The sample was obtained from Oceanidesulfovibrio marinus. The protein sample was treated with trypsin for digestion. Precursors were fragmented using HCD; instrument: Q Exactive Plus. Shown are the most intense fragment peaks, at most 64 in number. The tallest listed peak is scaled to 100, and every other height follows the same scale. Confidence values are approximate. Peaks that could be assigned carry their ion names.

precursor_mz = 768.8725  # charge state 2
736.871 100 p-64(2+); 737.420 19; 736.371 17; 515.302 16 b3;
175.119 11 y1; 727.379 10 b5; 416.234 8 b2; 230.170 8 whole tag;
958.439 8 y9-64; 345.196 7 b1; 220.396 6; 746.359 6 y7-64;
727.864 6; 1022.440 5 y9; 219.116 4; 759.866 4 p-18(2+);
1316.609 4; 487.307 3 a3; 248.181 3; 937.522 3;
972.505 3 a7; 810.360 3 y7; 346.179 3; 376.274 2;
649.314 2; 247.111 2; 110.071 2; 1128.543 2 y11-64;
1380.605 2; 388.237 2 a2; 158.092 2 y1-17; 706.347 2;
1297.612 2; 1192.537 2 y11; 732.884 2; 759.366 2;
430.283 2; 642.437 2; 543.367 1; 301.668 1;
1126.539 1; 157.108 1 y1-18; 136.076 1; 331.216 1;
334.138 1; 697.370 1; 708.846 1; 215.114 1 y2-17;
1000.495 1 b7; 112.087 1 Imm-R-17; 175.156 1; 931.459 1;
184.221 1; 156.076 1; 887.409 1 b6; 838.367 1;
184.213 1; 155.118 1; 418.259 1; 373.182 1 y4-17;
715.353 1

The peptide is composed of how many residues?
It contains 12 residues.

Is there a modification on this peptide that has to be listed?
Affirmative: a TMT 6/10/11-plex tag on the N-terminus, carbamidomethylation on C6 and oxidation on M8.

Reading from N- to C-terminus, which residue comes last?
Arginine, R.

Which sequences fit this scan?
[TMT6plex]-DAVPDC[Carbamidomethyl]IM[Oxidation]GTGR
Estimated confidence: firm, 99%
Lower-ranked matches: n/a

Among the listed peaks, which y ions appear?
y1, y7, y9 and y11.